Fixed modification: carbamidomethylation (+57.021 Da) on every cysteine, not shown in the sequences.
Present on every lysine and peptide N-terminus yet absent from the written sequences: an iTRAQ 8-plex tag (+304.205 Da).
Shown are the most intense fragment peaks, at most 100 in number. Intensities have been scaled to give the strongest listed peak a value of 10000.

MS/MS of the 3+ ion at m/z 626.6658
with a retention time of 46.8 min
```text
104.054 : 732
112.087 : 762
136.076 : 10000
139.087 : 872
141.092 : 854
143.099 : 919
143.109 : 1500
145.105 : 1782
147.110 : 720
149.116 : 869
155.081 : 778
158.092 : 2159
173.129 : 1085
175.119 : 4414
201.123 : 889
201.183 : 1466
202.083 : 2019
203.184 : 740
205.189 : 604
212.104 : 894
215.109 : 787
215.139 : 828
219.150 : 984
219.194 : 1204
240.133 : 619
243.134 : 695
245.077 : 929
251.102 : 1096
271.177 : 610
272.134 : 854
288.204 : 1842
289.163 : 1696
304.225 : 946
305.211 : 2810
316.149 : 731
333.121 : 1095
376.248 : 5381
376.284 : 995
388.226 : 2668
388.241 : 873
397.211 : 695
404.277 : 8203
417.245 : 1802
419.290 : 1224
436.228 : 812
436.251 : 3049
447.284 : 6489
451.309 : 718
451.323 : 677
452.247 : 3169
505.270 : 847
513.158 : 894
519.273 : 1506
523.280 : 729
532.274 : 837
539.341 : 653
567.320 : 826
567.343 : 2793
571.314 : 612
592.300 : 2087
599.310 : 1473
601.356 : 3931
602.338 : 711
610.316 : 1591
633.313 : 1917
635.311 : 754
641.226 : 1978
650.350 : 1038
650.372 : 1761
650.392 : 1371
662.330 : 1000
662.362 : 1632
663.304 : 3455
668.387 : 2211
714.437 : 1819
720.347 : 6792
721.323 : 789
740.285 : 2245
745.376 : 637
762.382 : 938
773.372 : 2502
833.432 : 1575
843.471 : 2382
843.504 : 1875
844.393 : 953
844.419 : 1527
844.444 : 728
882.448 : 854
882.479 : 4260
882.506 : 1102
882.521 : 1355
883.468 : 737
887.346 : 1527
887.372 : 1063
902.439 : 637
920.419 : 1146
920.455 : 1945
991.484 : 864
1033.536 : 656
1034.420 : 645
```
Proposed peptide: VYTVDYLSNMVGGR 90%
Modified residues: only the fixed ones
Explained intensity: 36%
Bonds covered: 11 of 13
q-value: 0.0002
From protein: Bleomycin hydrolase (BLMH, A0ABI8A9U7)
Organism: Felis catus
Neutral mass: 1876.976 Da
Order taken from the database: V4-D5
Fragment annotation: M immonium = 104.054; R-NH3 immonium = 112.087; Y immonium = 136.076; y1-NH3 = 158.092; y1 = 175.119; y3-NH3 = 272.134; y3 = 289.163; intact tag = 305.211; int(TVD) = 316.149; int(SNM) = 333.121; a1 = 376.284; y4 = 388.226; b1 = 404.277; y5 = 519.273; a2 = 539.341; b2 = 567.343; y6 = 633.313; b3-H2O = 650.372; b3 = 668.387; y7 = 720.347; y8 = 833.432; b5 = 882.479

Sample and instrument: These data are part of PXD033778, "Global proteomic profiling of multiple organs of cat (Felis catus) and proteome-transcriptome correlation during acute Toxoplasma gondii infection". The sample was obtained from Felis catus. Recorded for this sample: time: 7 days post-infection. The proteins had been digested by trypsin. Instrument | TripleTOF 5600.